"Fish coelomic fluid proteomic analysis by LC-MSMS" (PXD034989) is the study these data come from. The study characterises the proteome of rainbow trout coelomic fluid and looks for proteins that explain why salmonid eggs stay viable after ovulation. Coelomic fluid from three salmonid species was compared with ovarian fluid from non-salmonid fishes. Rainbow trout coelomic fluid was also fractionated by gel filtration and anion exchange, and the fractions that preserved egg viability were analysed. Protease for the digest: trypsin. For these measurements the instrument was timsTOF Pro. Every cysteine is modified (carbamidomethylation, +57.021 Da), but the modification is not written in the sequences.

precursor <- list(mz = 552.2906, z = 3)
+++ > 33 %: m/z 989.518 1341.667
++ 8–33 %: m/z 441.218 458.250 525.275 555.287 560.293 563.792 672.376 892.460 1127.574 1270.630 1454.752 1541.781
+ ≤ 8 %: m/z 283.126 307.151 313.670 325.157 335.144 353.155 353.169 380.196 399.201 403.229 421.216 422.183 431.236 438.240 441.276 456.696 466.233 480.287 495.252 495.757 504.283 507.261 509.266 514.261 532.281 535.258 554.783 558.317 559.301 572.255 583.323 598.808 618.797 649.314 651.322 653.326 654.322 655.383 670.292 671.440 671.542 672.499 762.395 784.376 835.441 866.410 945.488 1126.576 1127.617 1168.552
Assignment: LSIAGSHPGYLTPWR [0.99]
Modified residues: none; Molecular formula: C77H115N21O20; Calculated monoisotopic mass: 1653.8627 Da; Precursor error: -7.7 ppm; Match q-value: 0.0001; From protein: Sex hormone-binding globulin (shbg, A0A8C9ZC22); Position in protein: 325-339; Precursor neutral mass: 1653.850 Da; Order taken from the database: G5-S6, P13-R15
Assignments:
458.25  y3
559.30  y4
672.38  y5
835.44  y6
892.46  y7
989.52  y8
1126.58  y9
563.79  y9(2+)
1270.63  y11
1341.67  y12
1454.75  y13
1541.78  y14
441.22  y3-NH3
554.78  y9-H2O(2+)
762.40  y14-H2O(2+)
353.16  int(AGSH)